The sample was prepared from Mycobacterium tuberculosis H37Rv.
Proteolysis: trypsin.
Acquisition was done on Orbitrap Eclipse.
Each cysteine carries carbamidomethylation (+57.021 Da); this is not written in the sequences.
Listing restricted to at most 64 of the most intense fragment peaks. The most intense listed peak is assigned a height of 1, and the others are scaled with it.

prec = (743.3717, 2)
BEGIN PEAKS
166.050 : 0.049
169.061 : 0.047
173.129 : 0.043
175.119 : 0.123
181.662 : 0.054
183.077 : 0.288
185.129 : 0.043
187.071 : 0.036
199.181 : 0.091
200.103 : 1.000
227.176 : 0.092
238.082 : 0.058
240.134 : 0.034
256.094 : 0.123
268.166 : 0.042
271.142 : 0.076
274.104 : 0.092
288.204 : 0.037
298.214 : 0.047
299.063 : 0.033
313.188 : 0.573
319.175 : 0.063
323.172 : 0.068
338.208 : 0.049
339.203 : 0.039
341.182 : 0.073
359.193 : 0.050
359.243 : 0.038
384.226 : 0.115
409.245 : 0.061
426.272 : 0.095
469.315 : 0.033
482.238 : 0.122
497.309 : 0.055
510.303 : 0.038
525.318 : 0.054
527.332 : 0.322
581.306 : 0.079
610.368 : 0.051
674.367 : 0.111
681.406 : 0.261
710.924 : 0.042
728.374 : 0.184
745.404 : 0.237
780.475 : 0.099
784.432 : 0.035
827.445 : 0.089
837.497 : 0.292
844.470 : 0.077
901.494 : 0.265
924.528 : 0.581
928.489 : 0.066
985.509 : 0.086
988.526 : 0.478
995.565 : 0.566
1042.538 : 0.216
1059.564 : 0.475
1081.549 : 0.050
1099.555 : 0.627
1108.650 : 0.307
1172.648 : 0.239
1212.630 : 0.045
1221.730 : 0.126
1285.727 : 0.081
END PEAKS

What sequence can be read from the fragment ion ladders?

Precursor record: m/z 743.3717 | charge 2+ | neutral mass 1484.729 Da.

Start at 19.018 (water plus a proton) and follow the y series from the C-terminus:
y1 175.119: +156.101 = R
y3 319.175: +144.056 = a gap consistent with G + S
y4 482.238: +163.063 = Y
y5 581.306: +99.068 = V
y6 728.374: +147.068 = F
y7 827.445: +99.071 = V
y8 928.489: +101.044 = T
y9 985.509: +57.020 = G
y10 1042.538: +57.029 = G
y11 1099.555: +57.017 = G
y12 1212.630: +113.075 = L/I
Last y ion to MH+: 273.11 = a gap consistent with C(+57.02) + L/I, or S + W

b-ion ladder, read starting at the N-terminus, from a single proton (1.007):
b(n) 187.071: +186.064 = a gap consistent with W, or A + D, or E + G
b(n) 274.104: +87.033 = S

These steps get as far as [186.064]SLGGGTVFVY[144.056]R, leaving the gaps open. Each L may be isoleucine.

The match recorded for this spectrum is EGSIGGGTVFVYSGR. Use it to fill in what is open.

Gap 186.064 -> EG (186.064)
Gap 144.056 -> SG (144.053)
The whole peptide comes to 1484.726 Da, against 1484.729 measured.

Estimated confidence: very strong, 99%
Assignments: 175.119 y1 | 319.175 y3 | 482.238 y4 | 581.306 y5 | 728.374 y6 | 827.445 y7 | 928.489 y8 | 985.509 y9 | 1042.538 y10 | 1099.555 y11 | 1212.630 y12 | 187.071 b2 | 274.104 b3 | 1081.549 y11-H2O | 169.061 b2-H2O | 256.094 b3-H2O
Probable co-eluting peptide: AQILASGVAM[Oxidation]PAALR/2 at m/z 742.92, with 200.103 b2 | 288.204 y2 | 313.188 b3 | 359.243 y3 | 426.272 b4 | 497.309 b5 | 527.332 y5 | 674.367 y6 | 745.404 y7 | 844.470 y8 | 901.494 y9 | 988.526 y10 | 1059.564 y11 | 1172.648 y12 | 1285.727 y13